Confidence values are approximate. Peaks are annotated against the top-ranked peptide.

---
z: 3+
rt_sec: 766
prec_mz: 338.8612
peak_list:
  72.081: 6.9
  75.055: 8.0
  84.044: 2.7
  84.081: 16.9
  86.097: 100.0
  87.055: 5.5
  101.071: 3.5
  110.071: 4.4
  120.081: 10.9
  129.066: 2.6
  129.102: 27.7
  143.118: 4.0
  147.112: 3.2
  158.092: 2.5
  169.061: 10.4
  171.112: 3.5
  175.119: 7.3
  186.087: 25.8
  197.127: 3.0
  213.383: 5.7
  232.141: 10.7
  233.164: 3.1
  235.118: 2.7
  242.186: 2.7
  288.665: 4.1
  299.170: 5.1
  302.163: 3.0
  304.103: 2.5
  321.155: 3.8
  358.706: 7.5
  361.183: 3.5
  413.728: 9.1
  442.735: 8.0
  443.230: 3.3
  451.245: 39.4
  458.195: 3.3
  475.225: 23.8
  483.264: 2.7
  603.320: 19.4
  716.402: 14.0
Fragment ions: 84.044 = imm E-H2O, 84.081 = imm K-NH3, 86.097 = imm L/I, 87.055 = imm N, 101.071 = imm Q, 143.118 = a2, 158.092 = y1-NH3, 171.112 = b2, 175.119 = y1, 186.087 = internal-GQ, 232.141 = y2, 242.186 = internal-LK, 299.170 = b3, 302.163 = y5(2+), 358.706 = y6(2+), 361.183 = y3, 413.728 = y7-H2O(2+), 442.735 = y8-NH3(2+), 451.245 = y8(2+), 458.195 = y4-NH3, 475.225 = y4, 603.320 = y5, 716.402 = y6
Possible identities:
- LGQLKNEGR 0.99
Theoretical neutral mass: 1013.5618 Da
Order not fixed by the main ion series: none

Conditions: Sample source (organism): Maribacter sp. MAR_2009_72. Recorded for this sample: strain: MAR_2009_72 (DSM 29384); material: cells; medium: HaHa_100V with 0.3 g/L casamino acids; treatment: galactose; dose: 2 g/L; time: harvest at OD600 0.25. Protease used: trypsin. Run on Q Exactive HF, fragmented with HCD.